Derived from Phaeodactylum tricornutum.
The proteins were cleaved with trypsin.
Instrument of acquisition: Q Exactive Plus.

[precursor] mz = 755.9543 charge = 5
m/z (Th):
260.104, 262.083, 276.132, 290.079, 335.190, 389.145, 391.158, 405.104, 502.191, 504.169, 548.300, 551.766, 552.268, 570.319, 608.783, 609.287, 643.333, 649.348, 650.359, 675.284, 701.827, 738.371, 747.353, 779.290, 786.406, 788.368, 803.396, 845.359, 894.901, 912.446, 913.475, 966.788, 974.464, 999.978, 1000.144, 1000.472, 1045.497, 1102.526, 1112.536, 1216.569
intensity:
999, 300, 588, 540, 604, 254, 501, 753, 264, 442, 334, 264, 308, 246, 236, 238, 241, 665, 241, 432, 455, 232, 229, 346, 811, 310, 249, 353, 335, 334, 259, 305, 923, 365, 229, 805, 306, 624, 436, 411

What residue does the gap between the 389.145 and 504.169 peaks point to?
The gap amounts to 115.024; the matching residue is aspartate (D) at residue mass 115.027.

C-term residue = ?
K = lysine.

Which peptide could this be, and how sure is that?
VC[Carbamidomethyl]EDFQVYC[Carbamidomethyl]TLHPKPIVDGDWNGAGMHTNVSTK
How sure: almost certain, 99%

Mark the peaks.
335.190 = y3+ | 548.300 = y5+ | 649.348 = y6+ | 786.406 = y7+ | 974.464 = y9+ | 1045.497 = y10+ | 1102.526 = y11+ | 551.766 = y11++ | 1216.569 = y12+ | 608.783 = y12++ | 701.827 = y13++ | 845.359 = y16++ | 894.901 = y17++ | 999.978 = y19++ | 1112.536 = y21++ | 912.446 = y25+++ | 966.788 = y26+++ | 260.104 = b2+ | 389.145 = b3+ | 504.169 = b4+ | 779.290 = b6+ | 262.083 = internal C[Carbamidomethyl]T | 276.132 = internal FQ | 290.079 = internal C[Carbamidomethyl]E | 391.158 = internal DFQ | 405.104 = internal C[Carbamidomethyl]ED | 552.268 = y11++ M+1 | 609.287 = y12++ M+1 | 1000.472 = y19++ M+1

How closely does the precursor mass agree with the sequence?
The error is +3.2 ppm relative to the theoretical m/z of 755.9519.

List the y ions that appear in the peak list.
y3, y5, y6, y7, y9, y10, y11, y12, y13, y16, y17, y19, y21, y25 and y26.